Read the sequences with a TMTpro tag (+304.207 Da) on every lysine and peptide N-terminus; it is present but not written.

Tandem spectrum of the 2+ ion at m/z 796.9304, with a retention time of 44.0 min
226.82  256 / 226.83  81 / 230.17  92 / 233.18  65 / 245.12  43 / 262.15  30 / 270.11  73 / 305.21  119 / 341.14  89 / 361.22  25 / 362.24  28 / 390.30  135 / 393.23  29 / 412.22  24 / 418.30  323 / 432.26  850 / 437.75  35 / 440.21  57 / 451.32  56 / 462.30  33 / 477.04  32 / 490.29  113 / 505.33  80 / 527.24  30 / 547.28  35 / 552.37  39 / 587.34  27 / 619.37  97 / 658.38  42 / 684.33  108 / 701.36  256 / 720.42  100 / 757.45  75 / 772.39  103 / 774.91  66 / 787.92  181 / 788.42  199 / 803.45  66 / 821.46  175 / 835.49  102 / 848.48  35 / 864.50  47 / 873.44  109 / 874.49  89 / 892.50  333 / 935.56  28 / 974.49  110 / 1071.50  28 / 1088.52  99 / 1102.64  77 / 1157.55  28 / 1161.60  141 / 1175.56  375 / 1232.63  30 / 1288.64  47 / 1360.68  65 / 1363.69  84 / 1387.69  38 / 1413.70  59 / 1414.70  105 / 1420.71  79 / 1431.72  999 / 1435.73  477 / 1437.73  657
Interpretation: LSNTTAPGDAVSR
Probability correct: 99%
PTMs: only the fixed ones; Calculated mass: 1591.8490 Da; Precursor mass error: -1.8 ppm; Cleavages seen: 10 of 12; Source protein: Transglycosylase SLT domain-containing protein (Bd1830, Q6MM18); Location: 360-372
Explained peaks: y2-NH3 (245.12), y2 (262.15), int PGD (270.11), cleaved tag (305.21), int APGD (341.14), y3 (361.22), a1 (390.30), b1 (418.30), y4 (432.26), int PGDAV (440.21), b2 (505.33), int PGDAVS (527.24), y5 (547.28), b3 (619.37), y7-NH3 (684.33), y7 (701.36), b4 (720.42), y8 (772.39), p-H2O²⁺ (787.92), p-NH3²⁺ (788.42), b5-H2O (803.45), b5 (821.46), a6 (864.50), y9 (873.44), b6-H2O (874.49), b6 (892.50), y10 (974.49), y11-NH3 (1071.50), y11 (1088.52), y12-H2O (1157.55), b9 (1161.60), y12 (1175.56), b10 (1232.63)
Probably mixed in: GQPAVGPETK/2 at m/z 796.47, with y1 (451.32), b2 (490.29), y2 (552.37), b3 (587.34), b4 (658.38), b5 (757.45), y5 (835.49), y8 (1102.64)

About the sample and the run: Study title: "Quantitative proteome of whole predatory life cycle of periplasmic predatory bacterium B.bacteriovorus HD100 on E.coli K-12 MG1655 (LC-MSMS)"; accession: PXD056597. organism=Bdellovibrio bacteriovorus HD100. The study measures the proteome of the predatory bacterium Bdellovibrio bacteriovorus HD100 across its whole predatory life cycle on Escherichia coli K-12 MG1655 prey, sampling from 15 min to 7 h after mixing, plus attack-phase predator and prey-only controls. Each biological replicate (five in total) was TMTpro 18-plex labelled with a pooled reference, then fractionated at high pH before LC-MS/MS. Experimental condition: strain: HD100 and K-12 MG1655; material: cell pellet; genotype: wild type; medium: Ca/HEPES buffer. The proteins underwent trypsin digestion. Instrument of acquisition: Orbitrap Fusion Lumos.